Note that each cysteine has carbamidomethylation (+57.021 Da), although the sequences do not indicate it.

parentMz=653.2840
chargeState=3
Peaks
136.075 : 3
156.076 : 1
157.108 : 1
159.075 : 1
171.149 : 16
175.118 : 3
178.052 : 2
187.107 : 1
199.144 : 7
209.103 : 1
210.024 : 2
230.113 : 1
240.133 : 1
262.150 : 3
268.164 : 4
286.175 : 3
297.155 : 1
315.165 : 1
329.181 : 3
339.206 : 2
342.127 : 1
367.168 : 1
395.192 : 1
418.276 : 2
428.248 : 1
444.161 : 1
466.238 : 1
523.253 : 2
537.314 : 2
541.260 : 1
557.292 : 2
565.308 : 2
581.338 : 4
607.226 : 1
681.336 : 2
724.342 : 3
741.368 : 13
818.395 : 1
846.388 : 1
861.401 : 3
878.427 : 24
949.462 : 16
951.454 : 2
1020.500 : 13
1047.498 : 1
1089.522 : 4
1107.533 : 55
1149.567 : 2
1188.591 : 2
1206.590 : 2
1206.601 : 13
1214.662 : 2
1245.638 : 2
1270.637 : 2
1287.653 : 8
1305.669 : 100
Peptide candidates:
1. INSLQPEDFGSYYCQH (0.70)
2. another sequence or form (0.30)
Fragment assignments: 136.075 [imm(Y)], 156.076 [y1], 607.226 [y4], 428.248 [b4], 315.165 [b3], 297.155 [b3-18], 444.161 [y3]

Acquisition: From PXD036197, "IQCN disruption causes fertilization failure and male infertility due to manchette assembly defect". The sample was obtained from Mus musculus. Conditions of this sample: strain: C57BL/6J; material: testis; time: 8 weeks of age; extract: calmodulin immunoprecipitation eluate. The enzyme used for digestion was trypsin. Instrument used: Q Exactive HF. These are deconvoluted peaks, so an ion of higher charge, the precursor included, can appear at its 1+ m/z.